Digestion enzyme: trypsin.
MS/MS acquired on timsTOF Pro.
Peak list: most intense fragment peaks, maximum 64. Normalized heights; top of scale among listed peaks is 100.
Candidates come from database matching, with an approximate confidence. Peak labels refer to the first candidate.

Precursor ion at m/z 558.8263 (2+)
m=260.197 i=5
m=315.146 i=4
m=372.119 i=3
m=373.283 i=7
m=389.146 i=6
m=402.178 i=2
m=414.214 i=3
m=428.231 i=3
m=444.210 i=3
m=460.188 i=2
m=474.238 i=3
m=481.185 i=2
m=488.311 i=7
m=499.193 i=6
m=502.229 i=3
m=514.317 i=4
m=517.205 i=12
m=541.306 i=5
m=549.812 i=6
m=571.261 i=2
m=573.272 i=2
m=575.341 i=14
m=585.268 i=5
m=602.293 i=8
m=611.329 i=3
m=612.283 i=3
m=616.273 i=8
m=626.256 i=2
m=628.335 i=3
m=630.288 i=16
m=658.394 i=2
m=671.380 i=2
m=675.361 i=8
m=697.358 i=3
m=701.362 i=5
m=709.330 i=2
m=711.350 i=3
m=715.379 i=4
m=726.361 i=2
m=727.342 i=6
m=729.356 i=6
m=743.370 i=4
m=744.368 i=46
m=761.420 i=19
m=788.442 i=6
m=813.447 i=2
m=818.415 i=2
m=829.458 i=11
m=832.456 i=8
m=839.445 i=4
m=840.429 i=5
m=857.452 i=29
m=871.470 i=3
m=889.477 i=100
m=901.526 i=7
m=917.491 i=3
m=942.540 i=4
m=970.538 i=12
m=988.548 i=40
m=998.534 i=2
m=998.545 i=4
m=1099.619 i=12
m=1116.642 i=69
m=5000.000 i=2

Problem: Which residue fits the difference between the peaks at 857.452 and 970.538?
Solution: The gap is 113.086, which matches leucine or isoleucine (L/I), residue mass 113.084.

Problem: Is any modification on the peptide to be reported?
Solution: No modification to report.

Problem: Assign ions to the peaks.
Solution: 260.20 y2, 373.28 y3, 488.31 y4, 575.34 y5, 761.42 y6, 832.46 y7, 889.48 y8, 988.55 y9, 744.37 b7, 857.45 b8, 970.54 b9, 871.47 y8-H2O, 611.33 b6-H2O, 726.36 b7-H2O, 727.34 b7-NH3, 839.45 b8-H2O, 840.43 b8-NH3, 829.46 a8, 942.54 a9, 1116.64 precursor, 315.15 internal-GAW, 389.15 internal-WSD, 402.18 internal-GAWS, 414.21 internal-VGAW, 502.23 internal-WSDI

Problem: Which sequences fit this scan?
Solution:
- KVGAWSDILK - near certain, 99%

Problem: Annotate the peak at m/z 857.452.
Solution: It is b8 at m/z 857.452: the first 8 residues (KVGAWSDI), charge 1+.

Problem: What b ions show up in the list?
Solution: b7, b8 and b9.

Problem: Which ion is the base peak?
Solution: For m/z 889.477, the assignment is y8: the last 8 residues (GAWSDILK), charge 1+.

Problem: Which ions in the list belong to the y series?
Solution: y2, y3, y4, y5, y6, y7, y8 and y9.